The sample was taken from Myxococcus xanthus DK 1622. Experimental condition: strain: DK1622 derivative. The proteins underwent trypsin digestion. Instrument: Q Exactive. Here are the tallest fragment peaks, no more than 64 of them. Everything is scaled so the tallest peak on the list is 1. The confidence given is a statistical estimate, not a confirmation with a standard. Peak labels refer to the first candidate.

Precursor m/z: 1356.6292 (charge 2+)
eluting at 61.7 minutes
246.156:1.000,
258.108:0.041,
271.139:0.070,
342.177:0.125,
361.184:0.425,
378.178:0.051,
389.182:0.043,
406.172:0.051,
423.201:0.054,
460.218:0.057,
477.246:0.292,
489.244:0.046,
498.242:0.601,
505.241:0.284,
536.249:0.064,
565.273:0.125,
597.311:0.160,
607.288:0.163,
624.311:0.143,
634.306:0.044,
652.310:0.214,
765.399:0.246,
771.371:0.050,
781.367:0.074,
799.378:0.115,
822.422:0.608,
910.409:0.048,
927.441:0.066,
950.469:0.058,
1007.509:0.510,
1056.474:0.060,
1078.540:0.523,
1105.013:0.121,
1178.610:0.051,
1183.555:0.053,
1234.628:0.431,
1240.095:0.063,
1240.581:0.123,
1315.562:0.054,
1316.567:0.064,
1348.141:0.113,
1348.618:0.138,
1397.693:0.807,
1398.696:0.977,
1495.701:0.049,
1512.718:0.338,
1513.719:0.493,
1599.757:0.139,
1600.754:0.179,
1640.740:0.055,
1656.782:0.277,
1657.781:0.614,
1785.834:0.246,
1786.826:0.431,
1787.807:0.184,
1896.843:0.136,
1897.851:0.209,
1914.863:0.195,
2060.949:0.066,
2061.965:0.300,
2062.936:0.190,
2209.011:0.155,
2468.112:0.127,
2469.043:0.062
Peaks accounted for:
m/z 246.156: y2
m/z 361.184: y3
m/z 498.242: y4
m/z 597.311: y5
m/z 765.399: y7
m/z 822.422: y8
m/z 950.469: y9
m/z 1007.509: y10
m/z 1078.540: y11
m/z 1234.628: y13
m/z 1397.693: y14
m/z 1512.718: y15
m/z 1599.757: y16
m/z 1656.782: y17
m/z 1785.834: y18
m/z 2060.949: y20
m/z 406.172: b5
m/z 505.241: b6
m/z 652.310: b7
m/z 799.378: b8
m/z 927.441: b9
m/z 1056.474: b10
m/z 1315.562: b13
m/z 1495.701: y15-NH3
m/z 1896.843: y19-NH3
m/z 634.306: b7-H2O
m/z 781.367: b8-H2O
m/z 910.409: b9-NH3
m/z 378.178: a5
m/z 477.246: a6
m/z 624.311: a7
m/z 258.108: internal QE
m/z 271.139: internal GGGV
m/z 423.201: internal FFQ
m/z 1316.567: b13 M+1
m/z 1398.696: y14 M+1
m/z 1513.719: y15 M+1
m/z 1600.754: y16 M+1
m/z 1786.826: y18 M+1
m/z 1897.851: y19-NH3 M+1
Sequence: AYGGGVFFQEGSN[Deamidated]YGVAGQGPAVHDAR (very high)
Monoisotopic mass: 2711.2364 Da | Precursor error: +2.7 ppm | Matched intensity: 77% | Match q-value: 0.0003 | Species: Myxococcus xanthus | Neutral mass: 2711.244 Da